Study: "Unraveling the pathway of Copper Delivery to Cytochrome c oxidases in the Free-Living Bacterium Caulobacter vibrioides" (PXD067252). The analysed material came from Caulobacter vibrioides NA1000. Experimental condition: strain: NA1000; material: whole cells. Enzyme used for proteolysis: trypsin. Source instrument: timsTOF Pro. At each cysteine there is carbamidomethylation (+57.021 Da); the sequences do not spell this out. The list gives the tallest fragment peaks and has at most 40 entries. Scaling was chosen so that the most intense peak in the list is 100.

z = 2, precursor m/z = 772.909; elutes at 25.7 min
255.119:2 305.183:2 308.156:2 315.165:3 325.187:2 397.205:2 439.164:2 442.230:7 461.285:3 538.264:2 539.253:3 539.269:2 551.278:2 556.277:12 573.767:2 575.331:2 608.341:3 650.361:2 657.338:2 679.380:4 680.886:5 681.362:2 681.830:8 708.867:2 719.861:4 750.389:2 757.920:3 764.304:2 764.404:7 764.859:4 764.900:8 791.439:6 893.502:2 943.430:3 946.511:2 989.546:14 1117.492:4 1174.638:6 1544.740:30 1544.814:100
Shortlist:
- SPSVANPNVAFRTGK (0.99)
Chemical formula: C67H109N21O21
Calculated mass: 1543.8107 Da
Backbone bonds with an ion: 7 of 14
Protein's organism: Caulobacter vibrioides
Precursor neutral mass: 1543.803 Da
Order not shown by the fragments: S1-V4, P7-V9, T13-K15
Fragment ions: 305.183 is y3 | 461.285 is y4 | 608.341 is y5 | 679.380 is y6 | 989.546 is y9 | 1174.638 is y11 | 442.230 is b5 | 556.277 is b6 | 538.264 is b6-H2O | 539.253 is b6-NH3 | 764.404 is parent-NH3^2 | 1544.814 is parent | 764.900 is parent-NH3^2 13C